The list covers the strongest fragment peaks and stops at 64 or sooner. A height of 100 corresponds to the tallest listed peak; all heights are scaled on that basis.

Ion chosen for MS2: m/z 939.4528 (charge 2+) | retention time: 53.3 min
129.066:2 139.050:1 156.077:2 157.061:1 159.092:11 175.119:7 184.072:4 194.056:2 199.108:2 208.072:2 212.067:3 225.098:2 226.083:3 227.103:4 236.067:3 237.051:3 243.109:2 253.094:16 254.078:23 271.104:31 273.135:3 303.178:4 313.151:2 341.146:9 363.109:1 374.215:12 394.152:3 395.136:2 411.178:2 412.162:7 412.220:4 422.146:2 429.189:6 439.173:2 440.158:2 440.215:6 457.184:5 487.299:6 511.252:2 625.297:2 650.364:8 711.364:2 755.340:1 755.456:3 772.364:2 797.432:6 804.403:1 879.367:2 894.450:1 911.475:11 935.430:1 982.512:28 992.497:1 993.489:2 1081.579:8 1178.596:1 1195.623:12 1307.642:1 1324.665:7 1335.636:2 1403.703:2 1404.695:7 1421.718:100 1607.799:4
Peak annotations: a1+ = 129.066, b1+ = 157.061, Imm-W = 159.092, y1+ = 175.119, internal PE-CO = 199.108, internal PE = 227.103, a2+ = 243.109, b2-H2O+ = 253.094, b2-NH3+ = 254.078, b2+ = 271.104, y2+ = 303.178, internal PEN = 341.146, y3+ = 374.215, a3+ = 429.189, b3-H2O+ = 439.173, b3-NH3+ = 440.158, internal PENV = 440.215, b3+ = 457.184, y4+ = 487.299, internal PENVA = 511.252, internal PENVAN = 625.297, y5+ = 650.364, y12++ = 711.364, y6+ = 797.432, y13++ = 804.403, b7-NH3+ = 879.367, y7-NH3+ = 894.450, y7+ = 911.475, y8+ = 982.512, y9+ = 1081.579, y10-NH3+ = 1178.596, y10+ = 1195.623, y11-NH3+ = 1307.642, y11+ = 1324.665, y12-H2O+ = 1403.703, y12-NH3+ = 1404.695, y12+ = 1421.718, y13+ = 1607.799
Peptide: (+42.01)-NNWPENVANFYIAQR [70%] or other [30%]
Precursor neutral mass: 1876.891 Da

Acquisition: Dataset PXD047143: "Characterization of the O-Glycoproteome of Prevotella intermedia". Taxonomy: Prevotella intermedia ATCC 25611 = DSM 20706. Conditions of this sample: strain: ATCC 25611. The protease used was trypsin. Measurements were performed with Orbitrap Fusion Lumos as the instrument.